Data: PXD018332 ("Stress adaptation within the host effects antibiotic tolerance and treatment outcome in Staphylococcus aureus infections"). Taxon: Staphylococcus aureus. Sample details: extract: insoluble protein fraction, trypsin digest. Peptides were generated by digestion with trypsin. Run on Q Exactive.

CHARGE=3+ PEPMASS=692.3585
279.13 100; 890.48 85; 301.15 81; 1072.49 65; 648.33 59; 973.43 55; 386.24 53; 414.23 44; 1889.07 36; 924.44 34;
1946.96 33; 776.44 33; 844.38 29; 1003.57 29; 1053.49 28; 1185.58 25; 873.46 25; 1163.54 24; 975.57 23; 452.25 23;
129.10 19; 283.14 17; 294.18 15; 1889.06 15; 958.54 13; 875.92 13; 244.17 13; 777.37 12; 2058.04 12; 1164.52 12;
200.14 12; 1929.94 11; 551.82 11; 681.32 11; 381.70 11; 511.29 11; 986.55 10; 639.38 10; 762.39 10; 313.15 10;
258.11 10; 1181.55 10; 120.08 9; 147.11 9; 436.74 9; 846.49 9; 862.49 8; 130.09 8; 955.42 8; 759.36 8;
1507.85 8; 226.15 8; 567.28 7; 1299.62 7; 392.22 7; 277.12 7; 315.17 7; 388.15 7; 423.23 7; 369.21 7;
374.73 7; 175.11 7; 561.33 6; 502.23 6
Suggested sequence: KPVSINHNIVEYNDGTFK (0.99)
Modified residues: none
Elemental formula: C93H143N25O29
Precursor neutral mass: 2074.054 Da
Residues the ladder does not order: S4-N6, G15-T16
Labelled peaks:
immonium F 120.08
y1-H2O 129.10
y1-NH3 130.09
y1 147.11
b2 226.15
y2 294.18
internal SIN 315.17
internal VSIN 414.23
b8-H2O 2+ 436.74
y4 452.25
internal PVSIN 511.29
b10 2+ 551.82
y5 567.28
b6 639.38
y6 681.32
b7 776.44
y7 844.38
a8 862.49
b8-NH3 873.46
y15 2+ 875.92
b8 890.48
y8-H2O 955.42
y8 973.43
a9 975.57
b9-NH3 986.55
b9 1003.57
y9 1072.49
y10 1185.58
y11 1299.62
y17-NH3 1929.94
y17 1946.96